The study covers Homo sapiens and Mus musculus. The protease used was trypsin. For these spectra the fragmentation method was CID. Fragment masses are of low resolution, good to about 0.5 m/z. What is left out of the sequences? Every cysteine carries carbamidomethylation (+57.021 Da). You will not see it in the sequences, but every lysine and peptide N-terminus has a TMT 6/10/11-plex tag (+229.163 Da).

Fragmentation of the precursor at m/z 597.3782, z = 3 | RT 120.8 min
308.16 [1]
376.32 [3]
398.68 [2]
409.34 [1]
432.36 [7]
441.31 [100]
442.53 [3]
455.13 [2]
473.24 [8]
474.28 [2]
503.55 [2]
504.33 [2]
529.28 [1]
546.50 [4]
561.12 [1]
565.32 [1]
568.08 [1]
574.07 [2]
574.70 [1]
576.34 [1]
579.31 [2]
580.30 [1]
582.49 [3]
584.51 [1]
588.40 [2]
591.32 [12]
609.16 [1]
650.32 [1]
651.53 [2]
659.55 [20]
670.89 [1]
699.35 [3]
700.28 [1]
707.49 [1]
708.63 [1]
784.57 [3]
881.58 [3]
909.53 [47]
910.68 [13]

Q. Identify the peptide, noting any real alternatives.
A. VQLEPLPPLTPK
Match probability: 99%

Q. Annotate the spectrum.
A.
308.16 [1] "?"
376.32 [3] "y1"
398.68 [2] "?"
409.34 [1] "?"
432.36 [7] "y6-H2O^2+"
441.31 [100] "y6^2+"
442.53 [3] "?"
455.13 [2] "?"
473.24 [8] "y2"
474.28 [2] "y2 13C"
503.55 [2] "?"
504.33 [2] "?"
529.28 [1] "?"
546.50 [4] "y8^2+"
561.12 [1] "?"
565.32 [1] "?"
568.08 [1] "?"
574.07 [2] "?"
574.70 [1] "?"
576.34 [1] "?"
579.31 [2] "?"
580.30 [1] "?"
582.49 [3] "?"
584.51 [1] "?"
588.40 [2] "?"
591.32 [12] "precursor-H2O^3+"
609.16 [1] "?"
650.32 [1] "?"
651.53 [2] "?"
659.55 [20] "b10^2+"
670.89 [1] "?"
699.35 [3] "b4"
700.28 [1] "b4 13C"
707.49 [1] "?"
708.63 [1] "?"
784.57 [3] "y5"
881.58 [3] "y6"
909.53 [47] "b6"
910.68 [13] "b6 13C"

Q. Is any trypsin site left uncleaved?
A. There are none.

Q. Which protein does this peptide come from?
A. Terminal uridylyltransferase 7 (Tut7, Q5BLK4, Mus musculus), residues 981 to 992.

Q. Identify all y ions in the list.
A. y1, y2, y5, y6 and y8.

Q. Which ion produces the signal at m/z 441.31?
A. m/z 441.31 is labelled y6^2+, which refers to the last 6 residues (PPLTPK), charge 2+.